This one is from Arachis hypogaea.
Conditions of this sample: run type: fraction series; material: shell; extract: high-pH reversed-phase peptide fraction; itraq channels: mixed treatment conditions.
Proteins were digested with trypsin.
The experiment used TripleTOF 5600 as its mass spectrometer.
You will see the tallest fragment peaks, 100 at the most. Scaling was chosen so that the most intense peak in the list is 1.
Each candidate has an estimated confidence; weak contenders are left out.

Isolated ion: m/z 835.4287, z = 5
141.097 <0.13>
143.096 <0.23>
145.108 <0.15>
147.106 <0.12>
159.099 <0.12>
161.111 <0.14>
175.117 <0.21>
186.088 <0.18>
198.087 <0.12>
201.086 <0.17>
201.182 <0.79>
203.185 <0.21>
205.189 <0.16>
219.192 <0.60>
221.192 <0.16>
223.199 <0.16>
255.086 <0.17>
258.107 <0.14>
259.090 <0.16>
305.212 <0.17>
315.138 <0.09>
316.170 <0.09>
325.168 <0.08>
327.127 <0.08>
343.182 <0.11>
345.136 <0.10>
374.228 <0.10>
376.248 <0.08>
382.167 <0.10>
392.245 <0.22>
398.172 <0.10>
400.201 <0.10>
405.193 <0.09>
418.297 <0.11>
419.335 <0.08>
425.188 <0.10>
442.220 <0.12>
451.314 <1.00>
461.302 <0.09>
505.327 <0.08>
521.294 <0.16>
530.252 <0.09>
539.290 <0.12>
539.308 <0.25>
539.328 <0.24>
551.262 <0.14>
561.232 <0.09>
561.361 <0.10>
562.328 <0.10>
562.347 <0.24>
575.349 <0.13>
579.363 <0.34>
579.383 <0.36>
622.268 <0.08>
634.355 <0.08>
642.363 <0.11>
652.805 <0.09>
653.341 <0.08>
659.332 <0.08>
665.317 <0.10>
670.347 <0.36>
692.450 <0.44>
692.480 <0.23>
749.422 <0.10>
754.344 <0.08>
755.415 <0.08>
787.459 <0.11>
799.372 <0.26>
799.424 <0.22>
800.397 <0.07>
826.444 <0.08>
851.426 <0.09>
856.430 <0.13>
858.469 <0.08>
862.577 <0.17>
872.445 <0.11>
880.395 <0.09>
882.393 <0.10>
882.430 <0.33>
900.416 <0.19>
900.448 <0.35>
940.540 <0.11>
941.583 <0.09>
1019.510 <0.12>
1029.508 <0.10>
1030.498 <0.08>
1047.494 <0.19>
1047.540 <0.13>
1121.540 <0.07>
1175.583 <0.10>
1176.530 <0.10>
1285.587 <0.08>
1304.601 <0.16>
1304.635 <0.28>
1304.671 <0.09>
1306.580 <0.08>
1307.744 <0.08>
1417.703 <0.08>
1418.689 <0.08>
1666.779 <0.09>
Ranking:
  (itraq8)-SFMETFQEIAESQSK(itraq8)AENAEASDTAGLLQK(itraq8) - 90%
Modified residues: an iTRAQ 8-plex tag on the N-terminus, an iTRAQ 8-plex tag on K15 and an iTRAQ 8-plex tag on K30 | Molecular formula: C159[13C]21H290N45[15N]3O62S | Monoisotopic mass: 4172.1351 Da | Explained intensity: 33% | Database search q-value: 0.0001 | Protein: RanBD1 domain-containing protein (Ahy_B05g073779, A0A444YWY8) | Species: Arachis hypogaea | Observed mass: 4172.107 Da
Matched peaks:
m/z 305.212: tag ion
m/z 392.245: b(1)+
m/z 451.314: y(1)+
m/z 521.294: b(2)-H2O+
m/z 539.308: b(2)+
m/z 562.347: y(2)-NH3+
m/z 575.349: y(8)++
m/z 579.383: y(2)+
m/z 642.363: a(3)+
m/z 670.347: b(3)+
m/z 692.450: y(3)+
m/z 862.577: y(5)+
m/z 872.445: a(5)+
m/z 882.430: b(5)-H2O+
m/z 900.448: b(5)+
m/z 1019.510: a(6)+
m/z 1029.508: b(6)-H2O+
m/z 1047.494: b(6)+
m/z 1175.583: b(7)+
m/z 1304.601: b(8)+
m/z 1307.744: y(10)+
m/z 1417.703: b(9)+